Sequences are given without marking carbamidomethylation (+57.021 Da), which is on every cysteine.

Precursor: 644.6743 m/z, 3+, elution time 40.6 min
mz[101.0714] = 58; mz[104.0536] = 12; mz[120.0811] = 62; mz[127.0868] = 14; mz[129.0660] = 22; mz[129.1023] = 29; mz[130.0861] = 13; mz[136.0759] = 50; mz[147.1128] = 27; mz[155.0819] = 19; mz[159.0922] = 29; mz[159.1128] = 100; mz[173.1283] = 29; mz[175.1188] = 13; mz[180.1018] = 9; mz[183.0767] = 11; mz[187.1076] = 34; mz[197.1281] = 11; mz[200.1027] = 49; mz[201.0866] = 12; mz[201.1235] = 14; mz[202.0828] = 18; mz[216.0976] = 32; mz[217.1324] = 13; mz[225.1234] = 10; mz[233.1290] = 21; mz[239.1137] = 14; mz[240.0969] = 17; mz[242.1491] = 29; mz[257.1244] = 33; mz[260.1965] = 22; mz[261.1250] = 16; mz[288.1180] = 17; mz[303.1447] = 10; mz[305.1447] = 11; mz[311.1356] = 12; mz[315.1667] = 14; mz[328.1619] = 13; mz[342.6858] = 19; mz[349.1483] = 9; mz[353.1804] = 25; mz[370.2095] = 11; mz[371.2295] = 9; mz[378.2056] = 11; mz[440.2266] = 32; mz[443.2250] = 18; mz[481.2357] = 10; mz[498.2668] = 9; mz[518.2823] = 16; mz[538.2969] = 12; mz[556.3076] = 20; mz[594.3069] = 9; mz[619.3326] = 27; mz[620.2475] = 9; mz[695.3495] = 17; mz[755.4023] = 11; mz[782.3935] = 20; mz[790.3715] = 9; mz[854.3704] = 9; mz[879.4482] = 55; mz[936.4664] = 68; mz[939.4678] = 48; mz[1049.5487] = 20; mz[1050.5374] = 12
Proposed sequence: SVQQLQAQLGPYTEELK (confidence 0.99)
Modifications: none; Molecular formula: C85H138N22O29; Precursor error: +0.6 ppm; Matched intensity: 48%
Peaks accounted for:
101.0714  Imm-Q
129.1023  y1-H2O
130.0861  y1-NH3
136.0759  Imm-Y
147.1128  y1
159.1128  a2
187.1076  b2
260.1965  y2
315.1667  b3
328.1619  QAQ internal
370.2095  QQL internal
371.2295  y3-H2O
440.2266  y7++
443.2250  b4
498.2668  QQLQ internal
518.2823  y4
538.2969  b5-H2O
556.3076  b5
619.3326  y5
755.4023  b7
782.3935  y6
879.4482  y7
936.4664  y8
1049.5487  y9

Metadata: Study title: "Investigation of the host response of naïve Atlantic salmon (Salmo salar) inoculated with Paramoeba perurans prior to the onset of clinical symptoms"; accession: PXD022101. Taxonomy: Salmo salar. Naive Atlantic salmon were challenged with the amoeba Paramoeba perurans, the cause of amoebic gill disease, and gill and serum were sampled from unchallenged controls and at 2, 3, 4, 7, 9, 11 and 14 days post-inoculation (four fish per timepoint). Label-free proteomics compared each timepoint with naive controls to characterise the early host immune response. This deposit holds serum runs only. Proteins were proteolysed with trypsin. Mass spectrometer: Q Exactive. Fragmentation method: HCD.